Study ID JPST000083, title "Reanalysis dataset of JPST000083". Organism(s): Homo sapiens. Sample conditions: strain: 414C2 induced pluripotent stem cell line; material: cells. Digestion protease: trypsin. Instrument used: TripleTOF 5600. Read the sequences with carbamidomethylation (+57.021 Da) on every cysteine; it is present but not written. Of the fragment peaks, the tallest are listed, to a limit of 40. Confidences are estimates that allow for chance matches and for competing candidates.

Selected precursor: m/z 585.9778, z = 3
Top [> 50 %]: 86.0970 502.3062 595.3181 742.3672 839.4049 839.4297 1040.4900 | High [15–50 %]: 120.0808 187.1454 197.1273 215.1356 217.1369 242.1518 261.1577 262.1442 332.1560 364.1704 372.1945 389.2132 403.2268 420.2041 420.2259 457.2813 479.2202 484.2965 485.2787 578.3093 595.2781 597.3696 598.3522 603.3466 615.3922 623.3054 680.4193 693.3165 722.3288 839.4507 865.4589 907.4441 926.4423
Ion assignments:
262.1442 → y2
595.3181 → y5
742.3672 → y6
839.4297 → y7
420.2259 → y7^2
1040.4900 → y9
242.1518 → b2
389.2132 → b3
502.3062 → b4
615.3922 → b5
372.1945 → b3-NH3
484.2965 → b4-H2O
485.2787 → b4-NH3
597.3696 → b5-H2O
598.3522 → b5-NH3
86.0970 → L/I immonium
120.0808 → F immonium
Interpretation: QLFLITNSPFSFVDK
Confidence: high
Modified residues: none; Elemental formula: C84H126N18O23; Calculated mass: 1754.9243 Da; Precursor mass error: -7.3 ppm; Matched intensity: 52%; Bond coverage: 9 of 14; Protein match: 5'-nucleotidase domain-containing protein 2 (NT5DC2, Q9H857)